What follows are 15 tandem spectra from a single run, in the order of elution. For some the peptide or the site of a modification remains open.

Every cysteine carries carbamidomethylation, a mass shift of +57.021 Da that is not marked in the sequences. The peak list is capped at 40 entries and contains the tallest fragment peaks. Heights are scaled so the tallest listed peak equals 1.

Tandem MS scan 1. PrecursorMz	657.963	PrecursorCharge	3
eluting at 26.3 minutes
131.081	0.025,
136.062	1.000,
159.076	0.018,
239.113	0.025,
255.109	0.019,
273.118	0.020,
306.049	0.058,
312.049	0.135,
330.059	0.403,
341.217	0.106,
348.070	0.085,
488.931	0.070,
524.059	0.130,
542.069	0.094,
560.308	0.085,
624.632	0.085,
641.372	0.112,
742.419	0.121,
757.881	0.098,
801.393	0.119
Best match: GGGTSS[Phospho]GGSSTNSLTGSRPPK
Assignment confidence: very low, 25%
Competing matches: GGGTSSGGSS[Phospho]TNSLTGSRPPK, very low, 20%; GGGTSSGGS[Phospho]STNSLTGSRPPK, very low, 15%; GGGTSSGGSSTNS[Phospho]LTGSRPPK, very low, 15%
The site of the modification is ambiguous.
Matched peaks for the first candidate:
b4-H2O 255.109
b4 273.118
y3 341.217
y6 641.372
y7 742.419
y16-H3PO4(2+) 757.881
y17-H3PO4(2+) 801.393

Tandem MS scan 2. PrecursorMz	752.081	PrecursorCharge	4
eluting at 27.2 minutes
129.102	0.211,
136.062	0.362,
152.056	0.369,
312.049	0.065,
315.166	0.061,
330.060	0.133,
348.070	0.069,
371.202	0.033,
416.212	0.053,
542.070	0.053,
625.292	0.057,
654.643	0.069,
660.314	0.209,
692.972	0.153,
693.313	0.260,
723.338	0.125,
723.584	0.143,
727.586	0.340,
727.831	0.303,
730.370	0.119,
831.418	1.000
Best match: KADTEGKS[Phospho]PSHSSSNRPFT[Phospho]PPTSTGGSK
Assignment confidence: very low, 15%
Competing matches: KADTEGKS[Phospho]PSHS[Phospho]SSNRPFTPPTSTGGSK, very low, 5%; KADTEGKS[Phospho]PSHSS[Phospho]SNRPFTPPTSTGGSK, very low, 5%; KADTEGKS[Phospho]PSHSSS[Phospho]NRPFTPPTSTGGSK, very low, 5%
The site of the modification is ambiguous.
Matched peaks for the first candidate:
y1-H2O 129.102
b3 315.166
b4 416.212
p-H3PO4(4+) 727.586
p-H3PO4(4+) M+1 727.831
b7 730.370
y9 831.418

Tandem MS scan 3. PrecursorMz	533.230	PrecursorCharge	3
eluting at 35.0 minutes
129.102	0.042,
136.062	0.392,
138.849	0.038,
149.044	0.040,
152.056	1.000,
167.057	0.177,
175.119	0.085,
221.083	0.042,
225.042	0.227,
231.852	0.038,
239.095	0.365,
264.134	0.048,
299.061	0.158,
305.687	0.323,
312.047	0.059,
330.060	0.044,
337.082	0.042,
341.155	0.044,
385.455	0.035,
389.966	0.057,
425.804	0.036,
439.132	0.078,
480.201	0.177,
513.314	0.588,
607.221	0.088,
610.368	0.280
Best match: DRS[Phospho]PAAET[Phospho]PPLQR
Assignment confidence: high, 90%
Matched peaks:
y1 175.119
y5(2+) 305.687
b3-H3PO4 341.155
b3 439.132
y4 513.314
b5 607.221
y5 610.368

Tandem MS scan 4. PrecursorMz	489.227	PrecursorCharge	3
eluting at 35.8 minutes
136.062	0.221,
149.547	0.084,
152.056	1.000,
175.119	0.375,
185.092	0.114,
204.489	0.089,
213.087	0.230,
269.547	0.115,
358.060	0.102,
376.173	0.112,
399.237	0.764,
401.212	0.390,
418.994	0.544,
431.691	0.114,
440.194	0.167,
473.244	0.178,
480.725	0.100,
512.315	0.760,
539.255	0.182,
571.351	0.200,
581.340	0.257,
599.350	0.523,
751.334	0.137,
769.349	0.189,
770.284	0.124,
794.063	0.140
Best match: RLEISPDSS[Phospho]PER
Assignment confidence: moderate, 75%
Competing matches: RLEISPDS[Phospho]SPER, very low, 25%
The site of the modification is ambiguous.
Matched peaks for the first candidate:
y1 175.119
SP internal 185.092
PD internal 213.087
b3 399.237
y3 401.212
b4 512.315
b5-H2O 581.340
b5 599.350
y7-H3PO4 769.349
y6 770.284

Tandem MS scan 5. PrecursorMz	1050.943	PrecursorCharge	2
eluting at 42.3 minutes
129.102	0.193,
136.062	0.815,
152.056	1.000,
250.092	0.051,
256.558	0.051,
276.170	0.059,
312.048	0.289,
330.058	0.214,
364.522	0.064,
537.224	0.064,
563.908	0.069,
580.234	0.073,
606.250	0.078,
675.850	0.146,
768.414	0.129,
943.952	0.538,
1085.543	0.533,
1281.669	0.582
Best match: SAES[Phospho]PTS[Phospho]PVTSETGSTFKK
Assignment confidence: very low, 35%
Competing matches: S[Phospho]AESPTS[Phospho]PVTSETGSTFKK, very low, 20%
The site of the modification is ambiguous.
Matched peaks for the first candidate:
y1-H2O 129.102
y13-H3PO4(2+) 675.850
y7 768.414
y10 1085.543
y12 1281.669

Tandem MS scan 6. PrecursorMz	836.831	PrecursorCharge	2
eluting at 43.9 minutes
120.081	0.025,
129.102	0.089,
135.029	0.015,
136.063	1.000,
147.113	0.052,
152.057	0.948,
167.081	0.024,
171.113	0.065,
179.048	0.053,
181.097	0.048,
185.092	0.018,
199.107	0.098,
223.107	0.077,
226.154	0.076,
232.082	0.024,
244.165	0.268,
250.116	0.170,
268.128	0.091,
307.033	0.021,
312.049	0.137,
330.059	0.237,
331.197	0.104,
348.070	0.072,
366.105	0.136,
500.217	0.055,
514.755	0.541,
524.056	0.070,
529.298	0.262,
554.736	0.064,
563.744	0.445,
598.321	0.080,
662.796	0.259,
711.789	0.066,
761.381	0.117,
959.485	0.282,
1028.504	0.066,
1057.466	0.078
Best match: YSPTS[Phospho]PTYS[Phospho]PTSPK
Assignment confidence: high, 85%
Competing matches: YSPT[Phospho]SPTYS[Phospho]PTSPK, very low, 10%
The site of the modification is ambiguous.
Matched peaks for the first candidate:
y1-H2O 129.102
y1 147.113
a2 223.107
y2-H2O 226.154
y2 244.165
y3 331.197
PTS[Phospho] internal 366.105
y5 529.298
y10-H3PO4(2+) 563.744
y6-H3PO4 598.321
y12-H3PO4(2+) 662.796
y12(2+) 711.789
y7-H3PO4 761.381
y9-H3PO4 959.485
y9 1057.466

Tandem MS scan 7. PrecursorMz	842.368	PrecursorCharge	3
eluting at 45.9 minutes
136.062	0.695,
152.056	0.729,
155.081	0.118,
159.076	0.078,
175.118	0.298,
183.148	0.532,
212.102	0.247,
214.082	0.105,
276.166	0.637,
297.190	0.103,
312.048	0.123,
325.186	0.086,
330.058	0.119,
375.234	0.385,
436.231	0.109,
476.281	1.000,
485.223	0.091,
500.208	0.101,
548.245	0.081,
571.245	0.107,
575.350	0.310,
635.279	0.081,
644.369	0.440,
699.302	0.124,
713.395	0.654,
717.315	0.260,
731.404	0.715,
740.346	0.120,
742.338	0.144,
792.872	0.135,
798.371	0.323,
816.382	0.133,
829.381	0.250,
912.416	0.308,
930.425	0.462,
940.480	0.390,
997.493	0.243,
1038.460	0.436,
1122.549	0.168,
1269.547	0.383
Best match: ASASGSGAQVGGPISS[Phospho]GSSASS[Phospho]VTVTR
Assignment confidence: very low, 25%
Competing matches: ASASGSGAQVGGPISSGS[Phospho]SASS[Phospho]VTVTR, very low, 25%; ASASGSGAQVGGPISSGSS[Phospho]ASS[Phospho]VTVTR, very low, 20%; ASASGSGAQVGGPIS[Phospho]SGSSASS[Phospho]VTVTR, very low, 15%
The site of the modification is ambiguous.
Matched peaks for the first candidate:
GP internal 155.081
b2 159.076
y1 175.118
b3-H2O 212.102
y2 276.166
GGPI internal 325.186
y3 375.234
y4 476.281
y9-H2O(2+) 485.223
b7-H2O 500.208
b8-H2O 571.245
y5 575.350
y6-H3PO4 644.369
b9-H2O 699.302
b9 717.315
y7-H3PO4 731.404
b10-H2O 798.371
b10 816.382
y7 829.381
b12-H2O 912.416
b12 930.425
b14-H2O 1122.549

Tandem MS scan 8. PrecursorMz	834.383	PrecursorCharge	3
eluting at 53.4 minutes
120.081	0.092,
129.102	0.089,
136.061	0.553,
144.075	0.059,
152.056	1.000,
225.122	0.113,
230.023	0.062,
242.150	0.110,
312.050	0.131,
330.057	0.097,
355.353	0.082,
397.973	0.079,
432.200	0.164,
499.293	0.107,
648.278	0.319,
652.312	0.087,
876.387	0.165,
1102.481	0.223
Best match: LQELNAHIVVS[Phospho]DPEDITDCPR
Assignment confidence: high, 90%
Matched peaks:
b2-NH3 225.122
b2 242.150
y3 432.200
y5 648.278
y7 876.387
y9 1102.481

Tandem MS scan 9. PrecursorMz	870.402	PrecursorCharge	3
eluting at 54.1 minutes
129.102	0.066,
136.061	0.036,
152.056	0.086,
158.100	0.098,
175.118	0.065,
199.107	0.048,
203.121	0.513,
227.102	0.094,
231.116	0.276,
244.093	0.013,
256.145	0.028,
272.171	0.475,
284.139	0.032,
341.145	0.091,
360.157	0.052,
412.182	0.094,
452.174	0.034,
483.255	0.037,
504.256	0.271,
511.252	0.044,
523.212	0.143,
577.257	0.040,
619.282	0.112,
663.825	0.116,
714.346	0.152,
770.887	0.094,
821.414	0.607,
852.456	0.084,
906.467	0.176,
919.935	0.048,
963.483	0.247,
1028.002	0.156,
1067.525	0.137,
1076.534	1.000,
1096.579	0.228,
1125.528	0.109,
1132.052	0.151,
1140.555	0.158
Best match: MVEPENAVTITPLRPEDDYS[Phospho]PR
Assignment confidence: very high, 99%
Matched peaks:
y1 175.118
TP internal 199.107
a2 203.121
EP internal 227.102
b2 231.116
EN internal 244.093
y2 272.171
PEN internal 341.145
b3 360.157
PENA internal 412.182
y4-H3PO4 504.256
PENAV internal 511.252
y5-H3PO4 619.282
y11-H3PO4(2+) 663.825
y12-H3PO4(2+) 714.346
y13-H3PO4(2+) 770.887
y14-H3PO4(2+) 821.414
y16-H3PO4(2+) 906.467
y15(2+) 919.935
y17-H3PO4(2+) 963.483
y18-H3PO4(2+) 1028.002
y19-H3PO4(2+) 1076.534
y19(2+) 1125.528

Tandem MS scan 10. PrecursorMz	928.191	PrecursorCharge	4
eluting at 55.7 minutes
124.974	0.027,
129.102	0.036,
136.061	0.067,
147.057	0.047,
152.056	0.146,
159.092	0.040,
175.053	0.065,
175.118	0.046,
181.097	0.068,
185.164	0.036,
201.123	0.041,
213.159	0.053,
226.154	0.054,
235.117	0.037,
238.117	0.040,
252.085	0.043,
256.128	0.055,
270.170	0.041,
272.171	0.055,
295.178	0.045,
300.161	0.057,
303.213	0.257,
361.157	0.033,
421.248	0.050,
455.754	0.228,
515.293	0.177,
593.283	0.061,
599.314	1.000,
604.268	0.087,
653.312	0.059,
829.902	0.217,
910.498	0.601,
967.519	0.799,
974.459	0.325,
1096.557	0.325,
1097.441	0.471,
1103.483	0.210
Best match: SCLS[Phospho]PKPPQGQEQQGQEDEVVLVEGPTLPETPR
Assignment confidence: low, 55%
Competing matches: S[Phospho]CLSPKPPQGQEQQGQEDEVVLVEGPTLPETPR, very low, 5%
The site of the modification is ambiguous.
Matched peaks for the first candidate:
y1 175.118
VL-CO internal 185.164
VL internal 213.159
PK internal 226.154
GPT-H2O internal 238.117
GPT internal 256.128
y2 272.171
y5(2+) 300.161
b3 361.157
y8(2+) 455.754
y5 599.314
y8 910.498
y9 967.519
y10 1096.557

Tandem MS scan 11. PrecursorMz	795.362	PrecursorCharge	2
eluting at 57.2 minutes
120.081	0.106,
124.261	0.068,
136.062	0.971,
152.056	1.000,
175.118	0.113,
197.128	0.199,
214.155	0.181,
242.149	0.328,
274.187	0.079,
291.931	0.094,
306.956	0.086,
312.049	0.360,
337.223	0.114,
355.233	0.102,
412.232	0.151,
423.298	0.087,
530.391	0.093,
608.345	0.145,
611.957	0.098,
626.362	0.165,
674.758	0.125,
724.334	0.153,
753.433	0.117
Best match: QILIACS[Phospho]PVSS[Phospho]VR
Assignment confidence: low, 55%
Competing matches: QILIACS[Phospho]PVS[Phospho]SVR, very low, 35%
The site of the modification is ambiguous.
Matched peaks for the first candidate:
y1 175.118
a2 214.155
b2 242.149
y2 274.187
b3-H2O 337.223
b3 355.233
y6-H3PO4 626.362
y6 724.334

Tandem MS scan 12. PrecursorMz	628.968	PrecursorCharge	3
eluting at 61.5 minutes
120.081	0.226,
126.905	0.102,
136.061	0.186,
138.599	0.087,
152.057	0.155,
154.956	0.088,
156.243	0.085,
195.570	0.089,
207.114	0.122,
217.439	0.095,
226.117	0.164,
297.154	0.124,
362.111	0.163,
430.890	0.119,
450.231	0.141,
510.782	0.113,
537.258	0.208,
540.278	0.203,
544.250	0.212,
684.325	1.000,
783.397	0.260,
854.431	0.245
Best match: FSPPS[Phospho]PLPQAVFSTSSR
Assignment confidence: low, 50%
Competing matches: FS[Phospho]PPSPLPQAVFSTSSR, low, 40%
The site of the modification is ambiguous.
Matched peaks for the first candidate:
F immonium 120.081
a2 207.114
PQ internal 226.117
PQA internal 297.154
PPS[Phospho] internal 362.111
y4 450.231
y5 537.258
y10(2+) 540.278
y6 684.325
y7 783.397
y8 854.431

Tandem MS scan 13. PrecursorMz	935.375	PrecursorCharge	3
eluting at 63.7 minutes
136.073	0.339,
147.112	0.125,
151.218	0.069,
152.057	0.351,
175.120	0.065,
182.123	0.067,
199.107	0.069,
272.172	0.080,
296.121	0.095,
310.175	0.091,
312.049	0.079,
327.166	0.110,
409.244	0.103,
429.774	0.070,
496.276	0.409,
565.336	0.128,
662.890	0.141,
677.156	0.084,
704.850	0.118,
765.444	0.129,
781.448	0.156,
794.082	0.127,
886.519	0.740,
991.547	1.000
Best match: AAYGDLS[Phospho]S[Phospho]EEEEENEPESLGVVYK
Assignment confidence: low, 45%
Competing matches: AAY[Phospho]GDLS[Phospho]SEEEEENEPESLGVVYK, very low, 25%; AAY[Phospho]GDLSS[Phospho]EEEEENEPESLGVVYK, very low, 20%
The site of the modification is ambiguous.
Matched peaks for the first candidate:
y1 147.112
y2 310.175
y3 409.244
y9(2+) 496.276
y5 565.336
y7 765.444
y9 991.547

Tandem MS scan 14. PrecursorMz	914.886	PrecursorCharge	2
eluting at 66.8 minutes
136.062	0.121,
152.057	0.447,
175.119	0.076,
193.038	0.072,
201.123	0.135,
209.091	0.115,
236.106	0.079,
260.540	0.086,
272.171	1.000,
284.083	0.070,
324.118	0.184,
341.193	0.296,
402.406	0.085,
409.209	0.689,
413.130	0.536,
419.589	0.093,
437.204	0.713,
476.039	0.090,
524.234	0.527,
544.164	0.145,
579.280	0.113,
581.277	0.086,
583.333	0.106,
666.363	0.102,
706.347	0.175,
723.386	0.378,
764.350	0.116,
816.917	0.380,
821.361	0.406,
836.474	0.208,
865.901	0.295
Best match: [Gln->pyro-Glu]-QPDISCILGT[Phospho]GGKS[Phospho]PR
Assignment confidence: very high, 99%
Matched peaks:
y1 175.119
IS internal 201.123
b2 209.091
y2 272.171
b3 324.118
y3-H3PO4 341.193
a4 409.209
b4 437.204
b5 524.234
y6-H3PO4 583.333
y7-H3PO4 764.350
y8-H3PO4 821.361
p-H3PO4(2+) 865.901

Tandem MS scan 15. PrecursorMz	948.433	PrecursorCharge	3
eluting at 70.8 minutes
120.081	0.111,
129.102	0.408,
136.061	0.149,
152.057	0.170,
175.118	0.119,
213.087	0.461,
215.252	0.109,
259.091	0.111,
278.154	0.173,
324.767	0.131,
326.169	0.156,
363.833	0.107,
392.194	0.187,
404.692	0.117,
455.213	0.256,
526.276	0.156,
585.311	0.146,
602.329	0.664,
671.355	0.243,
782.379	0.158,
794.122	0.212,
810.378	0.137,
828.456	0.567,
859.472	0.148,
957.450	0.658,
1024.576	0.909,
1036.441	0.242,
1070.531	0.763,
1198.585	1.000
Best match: [Gln->pyro-Glu]-QTELFAHFIQPSAQKS[Phospho]PTS[Phospho]PLNMK
Assignment confidence: moderate, 70%
Competing matches: [Gln->pyro-Glu]-QTELFAHFIQPSAQKSPT[Phospho]S[Phospho]PLNMK, very low, 10%; [Gln->pyro-Glu]-QTELFAHFIQPS[Phospho]AQKSPTS[Phospho]PLNMK, very low, 10%
The site of the modification is ambiguous.
Matched peaks for the first candidate:
F immonium 120.081
y1-H2O 129.102
b2 213.087
y2 278.154
y3 392.194
b4 455.213
HFIQ internal 526.276
y5-NH3 585.311
y5 602.329
y6-H3PO4 671.355
b14-H2O(2+) 782.379
b7 810.378
b8 957.450
y9-H3PO4 1036.441
b9 1070.531
b10 1198.585

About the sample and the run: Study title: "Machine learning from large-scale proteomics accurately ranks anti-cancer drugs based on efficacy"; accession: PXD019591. Material from Homo sapiens was analysed. Urea lysis, trypsin digestion, Oasis HLB desalting, TiO2 phosphopeptide enrichment; LC-MS/MS on Dionex UltiMate 3000 with Q Exactive Plus, 60 min gradient, data-dependent HCD acquisition. Sample conditions: material: cancer cell line. Proteolytic enzyme: trypsin. Run on Q Exactive Plus.